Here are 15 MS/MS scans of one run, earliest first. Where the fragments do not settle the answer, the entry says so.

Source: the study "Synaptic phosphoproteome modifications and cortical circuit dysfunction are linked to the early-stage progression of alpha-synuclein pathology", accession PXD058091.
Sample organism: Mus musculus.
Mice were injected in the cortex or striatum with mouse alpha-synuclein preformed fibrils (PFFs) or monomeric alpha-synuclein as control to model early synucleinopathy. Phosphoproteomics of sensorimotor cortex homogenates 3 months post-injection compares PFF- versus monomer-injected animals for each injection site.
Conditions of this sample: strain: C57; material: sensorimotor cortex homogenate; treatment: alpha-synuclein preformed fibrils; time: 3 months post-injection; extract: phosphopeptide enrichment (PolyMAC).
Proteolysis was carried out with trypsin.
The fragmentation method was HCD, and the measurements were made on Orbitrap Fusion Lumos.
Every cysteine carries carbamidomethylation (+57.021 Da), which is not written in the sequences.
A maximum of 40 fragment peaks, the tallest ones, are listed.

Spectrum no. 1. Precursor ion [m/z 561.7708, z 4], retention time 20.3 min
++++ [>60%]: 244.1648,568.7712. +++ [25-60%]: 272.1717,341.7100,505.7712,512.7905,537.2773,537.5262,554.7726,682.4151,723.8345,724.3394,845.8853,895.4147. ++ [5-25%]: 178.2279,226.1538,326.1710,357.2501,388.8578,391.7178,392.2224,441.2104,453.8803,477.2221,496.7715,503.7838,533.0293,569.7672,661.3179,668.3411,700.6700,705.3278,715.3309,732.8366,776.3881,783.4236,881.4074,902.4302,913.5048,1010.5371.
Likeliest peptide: GS[+79.9663]PEQQRHPHPGSSPEVLPK (prob. 90%)
Chemical formula: C93H147N30O33P
Calculated mass: 2243.0484 Da
Explained intensity: 56%
Bond coverage: 5 of 19
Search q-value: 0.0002
Order taken from the database: G1-H10, G12-S14, P15-V17, P19-K20
Labelled peaks: 244.1648 y2 | 568.7712 b10-H3PO4++ | 845.8853 b16-H3PO4++ | 341.7100 y6++ | 505.7712 y10++ | 895.4147 b17-H3PO4++ | 537.2773 parent-H3PO4++++ | 682.4151 y6 | 537.5262 parent-H3PO4++++ 13C | 732.8366 b14-H3PO4++ | 226.1538 y2-H2O | 496.7715 y10-H2O++ | 357.2501 y3 | 902.4302 b8-H3PO4 | 1010.5371 y10 | 913.5048 y9 | 326.1710 int. PEV

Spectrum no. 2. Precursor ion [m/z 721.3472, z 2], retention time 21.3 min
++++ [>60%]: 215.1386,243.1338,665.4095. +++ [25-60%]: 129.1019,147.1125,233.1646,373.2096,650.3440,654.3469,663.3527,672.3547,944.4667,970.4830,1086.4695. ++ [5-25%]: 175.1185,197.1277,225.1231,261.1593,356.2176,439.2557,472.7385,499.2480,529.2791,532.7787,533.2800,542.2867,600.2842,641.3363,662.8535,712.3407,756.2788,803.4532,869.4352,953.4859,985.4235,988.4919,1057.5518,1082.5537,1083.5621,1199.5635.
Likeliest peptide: ELITTKDTS[+79.9663]PEK (prob. 85%) or ELITTKDT[+79.9663]SPEK (prob. 10%)
Chemical formula: C58H101N14O26P
Calculated mass: 1440.6749 Da
Explained intensity: 46%
Bond coverage: 6 of 11
Order taken from the database: E1-L2, T5-K6, D7-S9, P10-E11
Labelled peaks for the first candidate: 243.1338 b2 | 215.1386 a2 | 373.2096 y3 | 1086.4695 y9 | 129.1019 y1-H2O | 672.3547 parent-H3PO4++ | 147.1125 y1 | 985.4235 y8 | 988.4919 y9-H3PO4 | 712.3407 parent-H2O++ | 225.1231 b2-H2O | 600.2842 y10++ | 756.2788 y6 | 439.2557 b4-H2O | 1199.5635 y10 | 356.2176 b3

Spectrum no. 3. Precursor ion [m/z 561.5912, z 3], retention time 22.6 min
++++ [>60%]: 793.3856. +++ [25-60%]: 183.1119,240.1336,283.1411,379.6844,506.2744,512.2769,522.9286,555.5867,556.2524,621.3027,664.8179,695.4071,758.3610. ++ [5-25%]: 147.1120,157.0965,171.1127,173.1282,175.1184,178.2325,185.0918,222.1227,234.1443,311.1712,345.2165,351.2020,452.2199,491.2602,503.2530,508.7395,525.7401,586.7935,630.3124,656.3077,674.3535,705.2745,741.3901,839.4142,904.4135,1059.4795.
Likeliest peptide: QKS[+79.9663]SLEATHDMVTR (prob. 70%) or QKSS[+79.9663]LEATHDMVTR (prob. 25%)
Labelled peaks for the first candidate: 555.5867 parent-H2O+++ | 621.3027 y5 | 664.8179 y12-H3PO4++ | 379.6844 y6++ | 506.2744 y4 | 758.3610 y6 | 240.1336 b2-NH3 | 175.1184 y1 | 630.3124 y11++ | 1059.4795 y9 | 586.7935 y10++

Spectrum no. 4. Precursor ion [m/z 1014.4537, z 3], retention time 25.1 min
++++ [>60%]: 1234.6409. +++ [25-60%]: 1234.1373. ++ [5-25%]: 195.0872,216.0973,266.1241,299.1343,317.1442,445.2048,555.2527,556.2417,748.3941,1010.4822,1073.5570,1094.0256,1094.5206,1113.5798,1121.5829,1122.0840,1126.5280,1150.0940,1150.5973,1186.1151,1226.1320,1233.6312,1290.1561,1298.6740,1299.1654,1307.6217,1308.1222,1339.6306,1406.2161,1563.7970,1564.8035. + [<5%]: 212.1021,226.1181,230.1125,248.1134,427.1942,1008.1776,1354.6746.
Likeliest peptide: GHAPSTAAPAPSPAPM[+15.9949]SSSVQS[+79.9663]DEERQPR (prob. 20%) or GHAPSTAAPAPS[+79.9663]PAPM[+15.9949]SSSVQSDEERQPR (prob. 10%) or GHAPSTAAPAPSPAPM[+15.9949]S[+79.9663]SSVQSDEERQPR (prob. 5%) or GHAPSTAAPAPSPAPM[+15.9949]SS[+79.9663]SVQSDEERQPR (prob. 5%) or another sequence or form (prob. 60%)
Labelled peaks for the first candidate: 195.0872 b2 | 266.1241 b3 | 1126.5280 y9-H3PO4 | 1339.6306 y26-H3PO4++ | 248.1134 b3-H2O

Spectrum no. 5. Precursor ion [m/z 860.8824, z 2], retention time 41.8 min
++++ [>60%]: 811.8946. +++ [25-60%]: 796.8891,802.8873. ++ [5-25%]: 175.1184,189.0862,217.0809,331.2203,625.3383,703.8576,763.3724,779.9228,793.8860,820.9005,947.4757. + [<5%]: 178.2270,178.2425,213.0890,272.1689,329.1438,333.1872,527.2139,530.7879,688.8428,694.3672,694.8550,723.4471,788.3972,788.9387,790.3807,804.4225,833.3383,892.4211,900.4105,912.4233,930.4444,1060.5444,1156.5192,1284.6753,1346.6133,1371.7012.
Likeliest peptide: SETGSTISMSS[+79.9663]LERR (prob. 35%) or SETGSTISMS[+79.9663]SLERR (prob. 30%) or SETGSTIS[+79.9663]MSSLERR (prob. 20%)
Labelled peaks for the first candidate: 811.8946 parent-H3PO4++ | 175.1184 y1 | 703.8576 y13-H3PO4++ | 217.0809 b2 | 947.4757 y8-H3PO4 | 331.2203 y2 | 189.0862 a2 | 1060.5444 y9-H3PO4 | 530.7879 y9-H3PO4++ | 1346.6133 y11

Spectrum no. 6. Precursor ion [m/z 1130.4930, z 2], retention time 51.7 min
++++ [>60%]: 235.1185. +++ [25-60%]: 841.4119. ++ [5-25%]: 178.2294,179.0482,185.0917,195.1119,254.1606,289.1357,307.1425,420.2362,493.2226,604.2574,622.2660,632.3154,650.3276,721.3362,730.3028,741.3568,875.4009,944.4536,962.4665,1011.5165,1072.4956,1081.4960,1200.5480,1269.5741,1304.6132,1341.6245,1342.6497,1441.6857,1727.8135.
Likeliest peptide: HPSIETLDS[+79.9663]PTGSHVEWCK (prob. 85%) or another sequence or form (prob. 15%)
Chemical formula: C94H143N26O35PS
Calculated mass: 2258.9667 Da
Explained intensity: 50%
Bond coverage: 6 of 18
Order taken from the database: H1-P2, S3-S9, P10-H14, C18-K19
Labelled peaks: 235.1185 b2 | 1081.4960 parent-H3PO4++ | 307.1425 y2 | 1200.5480 y10 | 622.2660 y4 | 1269.5741 y11-H3PO4 | 721.3362 y5 | 493.2226 y3 | 604.2574 y4-H2O | 962.4665 b9-H3PO4 | 1304.6132 b13-H3PO4 | 289.1357 y2-H2O | 185.0917 int. PS

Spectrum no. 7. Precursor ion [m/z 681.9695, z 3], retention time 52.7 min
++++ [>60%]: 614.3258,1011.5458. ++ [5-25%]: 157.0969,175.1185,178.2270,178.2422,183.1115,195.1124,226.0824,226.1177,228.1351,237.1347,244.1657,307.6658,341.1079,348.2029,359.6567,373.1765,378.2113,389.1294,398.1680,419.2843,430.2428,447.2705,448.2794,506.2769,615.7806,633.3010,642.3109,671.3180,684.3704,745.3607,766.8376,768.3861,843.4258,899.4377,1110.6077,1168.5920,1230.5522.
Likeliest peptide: INSVSSQFS[+79.9663]DGPMPSPSAR (prob. 80%) or another sequence or form (prob. 20%)
Labelled peaks: 614.3258 y6 | 430.2428 y4 | 899.4377 y9 | 175.1185 y1 | 1230.5522 y12-H3PO4 | 307.6658 y6++ | 228.1351 b2 | 745.3607 y7 | 766.8376 y15-H3PO4++ | 615.7806 y12-H3PO4++

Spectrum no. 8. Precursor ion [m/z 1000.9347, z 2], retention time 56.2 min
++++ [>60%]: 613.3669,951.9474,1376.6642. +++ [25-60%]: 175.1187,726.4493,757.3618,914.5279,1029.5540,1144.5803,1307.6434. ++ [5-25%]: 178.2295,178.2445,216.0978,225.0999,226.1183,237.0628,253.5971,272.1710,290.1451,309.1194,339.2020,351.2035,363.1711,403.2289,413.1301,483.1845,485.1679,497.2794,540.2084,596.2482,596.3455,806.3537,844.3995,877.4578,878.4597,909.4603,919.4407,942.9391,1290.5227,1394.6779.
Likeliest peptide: SQSSHS[+79.9663]YDDSTLPLIDR (prob. 75%) or SQSS[+79.9663]HSYDDSTLPLIDR (prob. 20%) or SQS[+79.9663]SHSYDDSTLPLIDR (prob. 5%)
Labelled peaks for the first candidate: 613.3669 y5 | 951.9474 parent-H3PO4++ | 1376.6642 y12-H3PO4 | 175.1187 y1 | 914.5279 y8 | 1144.5803 y10 | 757.3618 y13-H3PO4++ | 1307.6434 y11 | 1029.5540 y9 | 726.4493 y6 | 216.0978 b2 | 403.2289 y3 | 290.1451 y2 | 1290.5227 b12-H3PO4 | 225.0999 int. SH | 844.3995 y15-H3PO4++ | 806.3537 y13++

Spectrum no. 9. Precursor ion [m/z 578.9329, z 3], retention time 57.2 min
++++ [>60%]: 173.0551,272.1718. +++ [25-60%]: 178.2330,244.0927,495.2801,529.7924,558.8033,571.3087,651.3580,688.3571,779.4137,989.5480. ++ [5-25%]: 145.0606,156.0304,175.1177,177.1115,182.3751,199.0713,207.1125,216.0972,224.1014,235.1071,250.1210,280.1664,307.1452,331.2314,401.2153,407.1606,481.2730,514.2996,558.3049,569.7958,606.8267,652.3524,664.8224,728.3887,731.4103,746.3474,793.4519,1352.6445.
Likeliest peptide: DGAYATS[+79.9663]PLQHLEPR (prob. 98%)
Chemical formula: C72H112N21O27P
Calculated mass: 1733.7774 Da
Explained intensity: 60%
Bond coverage: 10 of 14
Order taken from the database: D1-G2, A5-S7, P8-L9
Labelled peaks: 272.1718 y2 | 173.0551 b2 | 244.0927 b3 | 529.7924 y9-H3PO4++ | 495.2801 y8++ | 989.5480 y8 | 651.3580 y5 | 779.4137 y6 | 207.1125 int. AY-CO | 514.2996 y4 | 145.0606 a2 | 401.2153 y3 | 216.0972 a3 | 175.1177 y1 | 664.8224 y11++ | 407.1606 b4 | 746.3474 y12++ | 235.1071 int. AY

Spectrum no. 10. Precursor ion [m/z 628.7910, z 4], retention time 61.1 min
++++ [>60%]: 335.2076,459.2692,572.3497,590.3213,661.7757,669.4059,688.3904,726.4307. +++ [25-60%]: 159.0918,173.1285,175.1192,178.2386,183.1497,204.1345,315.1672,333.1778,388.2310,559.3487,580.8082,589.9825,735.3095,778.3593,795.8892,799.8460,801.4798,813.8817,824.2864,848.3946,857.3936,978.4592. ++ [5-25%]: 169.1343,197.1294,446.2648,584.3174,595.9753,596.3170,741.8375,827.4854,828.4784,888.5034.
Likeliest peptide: KS[+79.9663]SGDGPDLRDNFESTGPLANVR (prob. 55%) or KSS[+79.9663]GDGPDLRDNFESTGPLANVR (prob. 35%)
Labelled peaks for the first candidate: 669.4059 y6 | 459.2692 y4 | 335.2076 y6++ | 726.4307 y7 | 661.7757 b12++ | 572.3497 y5 | 735.3095 b13++ | 388.2310 y3 | 175.1192 y1 | 978.4592 b19-H3PO4++ | 824.2864 b8 | 827.4854 y8
Probable co-eluting peptide: WNTEDKVSHVSTGGGASLELLEGK, 4+, precursor 629.32. Ions: 204.1345 y2 | 333.1778 y3 | 446.2648 y4 | 559.3487 y5 | 688.3904 y6 | 801.4798 y7 | 888.5034 y8

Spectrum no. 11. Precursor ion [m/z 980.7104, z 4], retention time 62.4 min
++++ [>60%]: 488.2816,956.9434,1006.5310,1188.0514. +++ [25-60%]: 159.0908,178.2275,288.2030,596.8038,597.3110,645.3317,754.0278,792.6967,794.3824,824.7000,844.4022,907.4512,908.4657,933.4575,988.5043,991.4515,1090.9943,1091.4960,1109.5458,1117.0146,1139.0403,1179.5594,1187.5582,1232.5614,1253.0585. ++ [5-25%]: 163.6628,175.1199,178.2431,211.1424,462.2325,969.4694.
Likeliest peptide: KEHAQEAIVWQQPPPTS[+79.9663]PEPLEDEDRQTDAELR (prob. 90%)
Chemical formula: C165H256N47O62P
Calculated mass: 3918.8062 Da
Explained intensity: 56%
Bond coverage: 10 of 32
Order taken from the database: K1-A7, P13-S17, P18-D25, R26-D29, A30-E31
Labelled peaks: 1188.0514 y21-H3PO4++ 13C | 1006.5310 b9 | 488.2816 y4 | 956.9434 y16++ | 1187.5582 y21-H3PO4++ | 1139.0403 y20-H3PO4++ | 991.4515 y17-H3PO4++ | 159.0908 imm W | 794.3824 b7 | 288.2030 y2 | 597.3110 b10++ 13C | 907.4512 b8 | 988.5043 y8 | 824.7000 y21+++ | 596.8038 b10++ | 175.1199 y1 | 211.1424 int. PL

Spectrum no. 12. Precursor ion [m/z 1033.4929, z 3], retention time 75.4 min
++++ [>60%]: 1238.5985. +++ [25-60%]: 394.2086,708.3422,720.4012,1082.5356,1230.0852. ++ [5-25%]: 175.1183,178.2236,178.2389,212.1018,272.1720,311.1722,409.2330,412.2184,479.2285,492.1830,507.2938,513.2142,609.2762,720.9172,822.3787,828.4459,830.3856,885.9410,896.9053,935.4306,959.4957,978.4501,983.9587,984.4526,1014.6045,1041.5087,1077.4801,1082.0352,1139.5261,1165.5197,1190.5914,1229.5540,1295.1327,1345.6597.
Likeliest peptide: S[+79.9663]LQTLPTDSSAFDTDTFCPPRPKPLAR (prob. 90%)
Chemical formula: C132H209N36O46PS
Calculated mass: 3097.4580 Da
Explained intensity: 53%
Bond coverage: 9 of 26
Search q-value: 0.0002
Order taken from the database: S1-Q3, P6-D8, S9-A11, T14-D15, T16-A26
Labelled peaks: 1238.5985 y22++ | 720.4012 y12++ | 1082.5356 y19++ 13C | 1230.0852 y22-NH3++ | 175.1183 y1 | 828.4459 y14++ | 311.1722 b3-H3PO4 | 412.2184 b4-H3PO4 | 1345.6597 y24++ | 1082.0352 y19++ | 492.1830 b4-H2O | 1295.1327 y23++ | 959.4957 y16++ | 885.9410 y15++ | 1014.6045 y9-NH3

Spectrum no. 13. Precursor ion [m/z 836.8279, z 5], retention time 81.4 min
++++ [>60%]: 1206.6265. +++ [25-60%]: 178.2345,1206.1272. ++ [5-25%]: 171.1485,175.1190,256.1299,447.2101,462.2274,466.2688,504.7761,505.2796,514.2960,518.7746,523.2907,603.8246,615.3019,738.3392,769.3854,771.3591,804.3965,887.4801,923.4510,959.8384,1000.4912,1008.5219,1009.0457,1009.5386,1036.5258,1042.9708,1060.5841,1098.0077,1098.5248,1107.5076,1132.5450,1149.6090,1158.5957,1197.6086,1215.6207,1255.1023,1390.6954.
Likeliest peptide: ATHHPAPGPGLLGPPSAIPGLQNQQLLGERVEEHS[+79.9663]PLER (prob. 90%)
Chemical formula: C180H288N55O58P
Calculated mass: 4179.1015 Da
Explained intensity: 62%
Bond coverage: 12 of 38
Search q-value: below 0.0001
Order taken from the database: A1-H4, P5-A6, P7-G8, P9-G10, S16-I18, P19-N23, Q24-S35, P36-E38
Labelled peaks: 1206.6265 b13 | 1206.1272 y21-H3PO4++ | 514.2960 y4 | 518.7746 b11++ | 923.4510 b10 | 447.2101 b4 | 1149.6090 b12 | 1036.5258 b11 | 462.2274 b10++ | 769.3854 b8 | 1008.5219 y17-H3PO4++ | 256.1299 int. PSA | 1255.1023 y21++ | 615.3019 b6 | 1390.6954 y24++ | 603.8246 b13++ | 887.4801 y15-H3PO4++ | 175.1190 y1 | 466.2688 int. PPSAI | 1000.4912 y16++ | 523.2907 int. PSAIPG

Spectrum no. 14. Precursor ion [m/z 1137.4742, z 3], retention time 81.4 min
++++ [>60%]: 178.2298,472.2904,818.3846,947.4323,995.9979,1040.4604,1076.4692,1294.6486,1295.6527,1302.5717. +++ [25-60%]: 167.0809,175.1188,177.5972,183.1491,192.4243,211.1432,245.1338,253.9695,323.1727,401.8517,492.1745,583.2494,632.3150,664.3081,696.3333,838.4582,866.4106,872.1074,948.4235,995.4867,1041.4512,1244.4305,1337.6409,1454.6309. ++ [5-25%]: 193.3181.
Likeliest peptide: KISSESFSS[+79.9663]LSSDYLETS[+79.9663]PEEEGECPLSR (prob. 5%) or KISSES[+79.9663]FSSLSSDYLETS[+79.9663]PEEEGECPLSR (prob. 5%) or KISSESFS[+79.9663]SLSSDYLETS[+79.9663]PEEEGECPLSR (prob. 5%) or KISS[+79.9663]ESFSSLSSDYLETS[+79.9663]PEEEGECPLSR (prob. 5%) or another sequence or form (prob. 80%)
Labelled peaks for the first candidate: 1302.5717 y11 | 818.3846 y7 | 1076.4692 y9 | 947.4323 y8 | 472.2904 y4 | 1040.4604 y18-H3PO4++ | 175.1188 y1 | 866.4106 b8 | 1337.6409 b13-H3PO4 | 632.3150 b6

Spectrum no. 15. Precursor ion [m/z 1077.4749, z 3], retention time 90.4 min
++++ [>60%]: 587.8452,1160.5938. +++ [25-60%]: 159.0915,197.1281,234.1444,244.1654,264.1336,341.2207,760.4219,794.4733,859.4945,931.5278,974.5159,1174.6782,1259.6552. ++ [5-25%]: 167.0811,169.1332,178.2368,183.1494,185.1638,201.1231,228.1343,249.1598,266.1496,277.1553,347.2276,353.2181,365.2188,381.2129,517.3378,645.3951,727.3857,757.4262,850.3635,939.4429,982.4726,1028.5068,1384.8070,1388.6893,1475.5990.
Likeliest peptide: SSGDGTEWDKDDLS[+79.9663]PTAEVWDVDQGLISK (prob. 40%) or S[+79.9663]SGDGTEWDKDDLSPTAEVWDVDQGLISK (prob. 20%) or SS[+79.9663]GDGTEWDKDDLSPTAEVWDVDQGLISK (prob. 15%) or SSGDGT[+79.9663]EWDKDDLSPTAEVWDVDQGLISK (prob. 10%)
Labelled peaks for the first candidate: 1160.5938 y10 | 234.1444 y2 | 974.5159 y9 | 760.4219 y7 | 1259.6552 y11 | 159.0915 imm W | 859.4945 y8 | 347.2276 y3 | 645.3951 y6 | 1475.5990 b14-H3PO4 | 1388.6893 y12 | 517.3378 y5